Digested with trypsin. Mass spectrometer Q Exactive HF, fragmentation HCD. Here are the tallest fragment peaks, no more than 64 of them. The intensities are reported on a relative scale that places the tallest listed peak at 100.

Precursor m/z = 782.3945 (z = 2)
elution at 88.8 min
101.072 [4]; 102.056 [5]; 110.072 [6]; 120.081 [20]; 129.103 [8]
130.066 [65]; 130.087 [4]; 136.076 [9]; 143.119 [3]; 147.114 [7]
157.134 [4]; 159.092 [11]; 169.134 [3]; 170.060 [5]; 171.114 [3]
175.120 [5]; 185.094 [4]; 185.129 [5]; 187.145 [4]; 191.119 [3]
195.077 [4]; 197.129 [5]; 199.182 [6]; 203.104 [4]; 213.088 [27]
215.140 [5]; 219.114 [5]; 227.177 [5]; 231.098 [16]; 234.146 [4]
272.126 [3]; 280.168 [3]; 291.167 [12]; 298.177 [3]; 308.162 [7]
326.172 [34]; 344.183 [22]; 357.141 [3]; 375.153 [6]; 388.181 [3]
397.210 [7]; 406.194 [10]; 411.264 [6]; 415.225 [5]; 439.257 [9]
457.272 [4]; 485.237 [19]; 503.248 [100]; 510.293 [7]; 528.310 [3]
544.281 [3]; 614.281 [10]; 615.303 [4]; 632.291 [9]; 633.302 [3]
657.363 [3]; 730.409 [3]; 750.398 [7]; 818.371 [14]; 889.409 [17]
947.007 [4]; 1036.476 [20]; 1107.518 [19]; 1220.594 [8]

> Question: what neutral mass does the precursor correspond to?
Evaluating 2 × (m/z − 1.00728) gives 1562.774 Da.

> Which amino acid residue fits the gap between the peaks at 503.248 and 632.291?
Gap: 129.043 | Match: glutamate (E) | Residue mass: 129.043

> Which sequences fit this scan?
ETIIAFAWEPN(deam)GSK
Est. probability: 99%

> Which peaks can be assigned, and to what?
503.248 is y5, 326.172 is b3-H2O, 213.088 is b2-H2O, 344.183 is b3, 120.081 is F immonium, 1036.476 is y9, 1107.518 is y10, 485.237 is y5-H2O, 889.409 is y8, 231.098 is b2, 818.371 is y7, 291.167 is y3, 159.092 is W immonium, 406.194 is y4, 614.281 is y6-H2O, 632.291 is y6, 439.257 is b4-H2O, 129.103 is y1-H2O, 1220.594 is y11, 510.293 is b5-H2O, 147.114 is y1, 199.182 is II-CO internal, 185.129 is IA internal, 102.056 is a1, 197.129 is TI-H2O internal, 219.114 is AF internal, 215.140 is TI internal, 227.177 is II internal, 234.146 is y2, 157.134 is IA-CO internal, 203.104 is a2, 457.272 is b4, 187.145 is TI-CO internal, 130.087 is y1-NH3, 528.310 is b5, 357.141 is PN(deam)GS internal, 657.363 is b6-H2O, 191.119 is AF-CO internal, 388.181 is y4-H2O

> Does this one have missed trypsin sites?
None were missed.

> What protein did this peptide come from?
Eukaryotic translation initiation factor 3 subunit B (EIF3B, P55884), residues 563 to 576.

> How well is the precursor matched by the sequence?
Taking 782.3881 as the calculated m/z, the error equals +8.2 ppm.

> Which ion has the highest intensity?
m/z 503.248 is assigned as y5, that is, the last 5 residues (PNGSK), charge 1+.